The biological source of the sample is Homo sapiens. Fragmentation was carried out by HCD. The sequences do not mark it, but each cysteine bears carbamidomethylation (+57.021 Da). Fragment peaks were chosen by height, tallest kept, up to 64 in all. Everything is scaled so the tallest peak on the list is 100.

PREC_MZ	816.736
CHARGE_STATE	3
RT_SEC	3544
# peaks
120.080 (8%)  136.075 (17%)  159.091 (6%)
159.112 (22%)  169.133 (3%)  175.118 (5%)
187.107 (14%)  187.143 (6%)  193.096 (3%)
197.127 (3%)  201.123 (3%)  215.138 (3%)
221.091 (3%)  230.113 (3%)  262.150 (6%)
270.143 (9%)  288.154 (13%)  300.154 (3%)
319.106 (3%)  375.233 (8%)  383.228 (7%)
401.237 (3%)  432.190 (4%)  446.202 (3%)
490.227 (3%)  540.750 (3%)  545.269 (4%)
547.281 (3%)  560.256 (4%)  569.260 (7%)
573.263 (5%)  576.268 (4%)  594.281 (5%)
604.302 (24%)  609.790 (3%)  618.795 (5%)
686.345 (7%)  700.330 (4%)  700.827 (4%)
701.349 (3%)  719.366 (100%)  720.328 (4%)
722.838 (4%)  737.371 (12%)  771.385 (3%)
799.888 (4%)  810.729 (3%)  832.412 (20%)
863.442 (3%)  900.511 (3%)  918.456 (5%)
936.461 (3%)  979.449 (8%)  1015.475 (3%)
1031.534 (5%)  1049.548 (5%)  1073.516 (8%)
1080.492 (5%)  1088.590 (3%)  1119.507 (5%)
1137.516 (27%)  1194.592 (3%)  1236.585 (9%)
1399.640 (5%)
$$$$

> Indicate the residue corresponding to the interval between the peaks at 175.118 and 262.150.
A residue mass of 87.032, that of serine (S), matches the observed gap of 87.032.

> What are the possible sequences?
SVTLSTEAFLYVGTM(+15.99)LDGGDLSR (high)

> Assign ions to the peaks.
120.080 is Imm-F | 136.075 is Imm-Y | 159.112 is a2 | 175.118 is y1 | 187.107 is b2 | 187.143 is internal TL-28 | 197.127 is internal TL-18 | 201.123 is internal VT | 215.138 is internal TL | 262.150 is y2 | 270.143 is b3-18 | 288.154 is b3 | 375.233 is y3 | 383.228 is b4-18 | 401.237 is b4 | 490.227 is y9(2+) | 540.750 is y10(2+) | 547.281 is y5 | 560.256 is y11-18(2+) | 569.260 is y11(2+) | 604.302 is y6 | 609.790 is y12-18(2+) | 618.795 is y12(2+) | 700.330 is y13(2+) | 700.827 is y13(2+) isotope | 771.385 is b8-18 | 810.729 is prec-18(3+) | 832.412 is y8 | 918.456 is b9-18 | 936.461 is b9 | 979.449 is y9 | 1015.475 is y19-18(2+) | 1031.534 is b10-18 | 1049.548 is b10 | 1073.516 is y11-64 | 1080.492 is y10 | 1119.507 is y11-18 | 1137.516 is y11 | 1194.592 is b11-18 | 1236.585 is y12 | 1399.640 is y13

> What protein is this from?
Uromodulin (UMOD, P07911), residues 476 to 498.

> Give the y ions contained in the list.
y1, y2, y3, y5, y6, y8, y9, y10, y11, y12 and y13.

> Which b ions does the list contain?
b2, b3, b4, b9 and b10.

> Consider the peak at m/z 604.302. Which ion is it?
It is y6 at m/z 604.302: the last 6 residues (GGDLSR), charge 1+.